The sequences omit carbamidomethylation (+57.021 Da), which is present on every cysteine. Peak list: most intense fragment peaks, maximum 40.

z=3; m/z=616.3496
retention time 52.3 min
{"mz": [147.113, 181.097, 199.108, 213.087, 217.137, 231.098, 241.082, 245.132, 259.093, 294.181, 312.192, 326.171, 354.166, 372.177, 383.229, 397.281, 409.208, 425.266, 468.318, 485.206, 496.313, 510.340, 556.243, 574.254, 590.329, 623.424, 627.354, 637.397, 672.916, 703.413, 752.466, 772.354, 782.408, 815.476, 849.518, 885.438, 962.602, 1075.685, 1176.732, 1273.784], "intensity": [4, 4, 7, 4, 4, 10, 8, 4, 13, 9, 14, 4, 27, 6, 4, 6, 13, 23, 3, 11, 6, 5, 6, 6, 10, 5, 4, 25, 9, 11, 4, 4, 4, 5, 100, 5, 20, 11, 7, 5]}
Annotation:
y7 849.518
b3-H2O 354.166
y11²⁺ 637.397
y7²⁺ 425.266
y8 962.602
internal PTL 312.192
b2 259.093
b4-H2O 485.206
internal PELHLL 703.413
y9 1075.685
a2 231.098
internal PELHL 590.329
y12²⁺ 672.916
internal PTL-H2O 294.181
b2-H2O 241.082
internal PT 199.108
y10 1176.732
b5 574.254
b5-H2O 556.243
b3 372.177
y11 1273.784
y5 623.424
y4 510.340
b8 885.438
internal APTL 383.229
b7 772.354
internal PT-H2O 181.097
y1 147.113
internal LM-CO 217.137
internal LM 245.132
y6 752.466
Possible sequences:
- EELMAPTLLPELHLLK	confident, 99%
Elemental formula: C85H143N19O24S | Monoisotopic mass: 1846.0274 Da | Mass error: -0.2 ppm | Cleavages seen: 12 of 15 | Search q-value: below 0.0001 | Neutral mass: 1846.027 Da

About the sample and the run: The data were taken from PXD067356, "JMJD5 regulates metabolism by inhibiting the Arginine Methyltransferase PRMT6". The study covers Homo sapiens and Mus musculus. The sample: genotype: JMJD5 catalytically dead mutant. The proteins underwent trypsin digestion. Peptides were fragmented with HCD and the spectra were recorded on Orbitrap Fusion Lumos.